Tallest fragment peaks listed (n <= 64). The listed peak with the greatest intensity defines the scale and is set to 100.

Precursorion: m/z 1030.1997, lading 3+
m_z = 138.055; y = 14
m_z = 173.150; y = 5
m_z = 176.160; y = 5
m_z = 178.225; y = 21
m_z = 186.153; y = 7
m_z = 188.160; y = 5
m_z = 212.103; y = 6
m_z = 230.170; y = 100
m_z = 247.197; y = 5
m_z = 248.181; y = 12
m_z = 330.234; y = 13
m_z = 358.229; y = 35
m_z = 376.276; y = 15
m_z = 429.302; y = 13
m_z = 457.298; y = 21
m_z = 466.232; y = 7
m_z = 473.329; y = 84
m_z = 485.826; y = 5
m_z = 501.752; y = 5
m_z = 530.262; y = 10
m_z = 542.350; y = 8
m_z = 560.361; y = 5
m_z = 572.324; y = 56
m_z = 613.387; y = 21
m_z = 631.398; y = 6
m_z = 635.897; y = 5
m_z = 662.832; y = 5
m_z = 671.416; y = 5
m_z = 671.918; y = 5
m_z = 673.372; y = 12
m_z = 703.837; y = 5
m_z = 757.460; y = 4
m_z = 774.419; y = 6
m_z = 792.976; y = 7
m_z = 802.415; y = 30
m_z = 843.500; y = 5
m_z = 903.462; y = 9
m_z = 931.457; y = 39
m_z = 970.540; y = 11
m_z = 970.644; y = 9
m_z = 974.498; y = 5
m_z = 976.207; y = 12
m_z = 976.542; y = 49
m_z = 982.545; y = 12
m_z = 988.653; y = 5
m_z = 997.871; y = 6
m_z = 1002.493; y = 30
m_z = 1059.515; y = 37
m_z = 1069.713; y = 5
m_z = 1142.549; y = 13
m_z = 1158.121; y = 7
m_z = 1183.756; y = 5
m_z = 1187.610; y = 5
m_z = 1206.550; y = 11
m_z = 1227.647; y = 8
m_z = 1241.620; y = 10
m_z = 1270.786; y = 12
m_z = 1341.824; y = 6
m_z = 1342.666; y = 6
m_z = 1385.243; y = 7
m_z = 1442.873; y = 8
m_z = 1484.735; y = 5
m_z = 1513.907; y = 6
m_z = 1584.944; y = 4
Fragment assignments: {"230.170": "cleaved tag", "330.234": "a1", "358.229": "b1", "376.276": "y1", "429.302": "a2", "457.298": "b2", "473.329": "y2", "485.826": "y5-98^2", "542.350": "y3-98", "572.324": "b3", "613.387": "y4-98", "635.897": "y8-98^2", "671.416": "y9-98^2", "671.918": "y9-98^2 13C", "673.372": "b4", "757.460": "y11-98^2", "774.419": "a5", "792.976": "y12-98^2", "802.415": "b5", "843.500": "y13-98^2", "903.462": "a6", "931.457": "b6", "970.644": "y5-98", "974.498": "a7", "1002.493": "b7", "1059.515": "b8", "1069.713": "y6-98", "1142.549": "b9-64", "1183.756": "y7-98", "1206.550": "b9", "1241.620": "b10-64", "1270.786": "y8-98", "1341.824": "y9-98", "1342.666": "b11-64", "1442.873": "y10-98", "1484.735": "b13-64", "1513.907": "y11-98", "1584.944": "y12-98"}
Proposed peptides: {"(tmt)-QVDTEEAGM(ox)VTAATASNVK(tmt)AS(ph)PK(tmt)": "98%"}
Mods: a TMT 6/10/11-plex tag on the N-terminus, oxidation on M9, a TMT 6/10/11-plex tag on K19, phosphorylation on S21 and a TMT 6/10/11-plex tag on K23
Formula: C119[13C]12H222N30[15N]3O47PS
Monoisotopic mass: 3087.5768 Da
Precursor mass error: +0.2 ppm
Matched intensity: 74%
Source protein: PC4 and SFRS1-interacting protein (Psip1, Q99JF8)
Residues: 156-178
Precursor neutral mass: 3087.577 Da

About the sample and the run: Sample: Mus musculus. Conditions of this sample: strain: mouse embryonic fibroblasts; material: cells; medium: 25 mM glucose medium; extract: Fe-NTA phosphopeptide enrichment; mixed genotypes: IRE1 knockout and IRE1 knockout with IRE1-HA re-expression. Protease used: trypsin. The fragmentation method was HCD, and the measurements were made on Orbitrap Fusion Lumos.